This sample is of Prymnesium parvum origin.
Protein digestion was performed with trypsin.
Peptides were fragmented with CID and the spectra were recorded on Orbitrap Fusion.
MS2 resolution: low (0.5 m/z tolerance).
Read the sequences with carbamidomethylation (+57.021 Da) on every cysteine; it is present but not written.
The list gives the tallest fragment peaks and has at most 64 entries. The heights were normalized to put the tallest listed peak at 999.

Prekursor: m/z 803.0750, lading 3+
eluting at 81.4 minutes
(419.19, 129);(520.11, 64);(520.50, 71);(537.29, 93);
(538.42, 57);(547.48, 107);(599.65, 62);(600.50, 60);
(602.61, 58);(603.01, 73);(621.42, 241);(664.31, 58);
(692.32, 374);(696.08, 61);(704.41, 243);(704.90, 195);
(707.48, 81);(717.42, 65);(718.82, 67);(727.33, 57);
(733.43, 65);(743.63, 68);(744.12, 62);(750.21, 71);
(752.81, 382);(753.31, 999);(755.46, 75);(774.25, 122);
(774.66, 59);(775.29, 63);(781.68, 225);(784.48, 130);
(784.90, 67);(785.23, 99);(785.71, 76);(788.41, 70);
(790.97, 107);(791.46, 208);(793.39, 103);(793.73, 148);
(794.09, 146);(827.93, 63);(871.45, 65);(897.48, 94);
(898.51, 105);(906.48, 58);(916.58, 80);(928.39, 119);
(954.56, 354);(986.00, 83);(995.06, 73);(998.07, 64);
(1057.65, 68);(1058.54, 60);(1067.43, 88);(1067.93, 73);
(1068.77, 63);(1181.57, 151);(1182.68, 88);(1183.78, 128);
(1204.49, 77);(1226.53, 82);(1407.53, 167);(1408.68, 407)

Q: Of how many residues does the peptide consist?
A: 22 residues long.

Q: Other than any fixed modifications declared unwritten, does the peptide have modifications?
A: No reportable modification.

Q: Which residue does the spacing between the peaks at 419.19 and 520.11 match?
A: The spacing of 100.92 matches threonine (T), whose residue mass is 101.05.

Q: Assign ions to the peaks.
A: 419.19 (y3), 520.11 (y4), 621.42 (y5), 692.32 (y6), 704.90 (y12²⁺), 727.33 (b14²⁺), 752.81 (y13-H2O²⁺), 788.41 (b8), 791.46 (y7), 954.56 (y8), 986.00 (b19-H2O²⁺), 995.06 (b19²⁺), 1067.43 (y9 or y19-H2O²⁺), 1181.57 (y10), 1182.68 (y10 isotope), 1226.53 (b12), 1408.68 (y12)

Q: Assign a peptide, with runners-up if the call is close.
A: GPTESSTKPNQVNLYVATTFPR [99%]

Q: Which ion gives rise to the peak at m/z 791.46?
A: Identity of m/z 791.46: y7 - the last 7 residues (VATTFPR), charge 1+.